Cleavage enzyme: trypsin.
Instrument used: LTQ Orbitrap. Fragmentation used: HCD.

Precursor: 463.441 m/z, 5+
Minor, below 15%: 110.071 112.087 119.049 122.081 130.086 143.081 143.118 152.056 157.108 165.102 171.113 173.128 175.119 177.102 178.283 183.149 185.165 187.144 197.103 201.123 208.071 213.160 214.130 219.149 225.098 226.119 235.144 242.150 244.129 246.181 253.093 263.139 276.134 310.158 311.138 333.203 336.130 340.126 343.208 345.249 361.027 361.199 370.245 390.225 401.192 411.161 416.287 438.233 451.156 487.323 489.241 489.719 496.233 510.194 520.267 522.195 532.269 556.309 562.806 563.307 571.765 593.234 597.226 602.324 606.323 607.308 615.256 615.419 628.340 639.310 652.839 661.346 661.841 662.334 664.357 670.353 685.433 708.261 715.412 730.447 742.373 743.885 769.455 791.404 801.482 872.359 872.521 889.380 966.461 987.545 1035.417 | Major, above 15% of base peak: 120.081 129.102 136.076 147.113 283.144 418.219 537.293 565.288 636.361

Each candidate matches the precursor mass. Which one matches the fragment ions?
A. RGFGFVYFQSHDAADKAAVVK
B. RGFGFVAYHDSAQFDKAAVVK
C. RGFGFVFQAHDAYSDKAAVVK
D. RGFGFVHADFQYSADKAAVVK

RGFGFVYFQSHDAADKAAVVK, choice A.

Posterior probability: 99%
Explained peaks:
imm H	110.071
imm R-NH3	112.087
imm F	120.081
y1-H2O+	129.102
y1-NH3+	130.086
imm Y	136.076
int AA	143.081
int AV-CO	143.118
y1+	147.113
int AV	171.113
y3++	173.128
b2-NH3+	197.103
b2+	214.130
int SH	225.098
int VY-CO	235.144
int AAV	242.150
int DK	244.129
y2+	246.181
int HD	253.093
int VY	263.139
int FQ	276.134
b5++	283.144
int YF	311.138
a3+	333.203
int SHD	340.126
y3+	345.249
b3+	361.199
int KAAV	370.245
a4+	390.225
b4-NH3+	401.192
int SHDA	411.161
y4+	416.287
b4+	418.219
y5+	487.323
a5+	537.293
y11++	562.806
y11++ M+1	563.307
b5+	565.288
y12++	606.323
y6+	615.419
a6+	636.361
y13-H2O++	661.346
y13-NH3++	661.841
b6+	664.357
y13++	670.353
y7+	730.447
y14++	743.885
y8+	801.482
y9+	872.521
y10+	987.545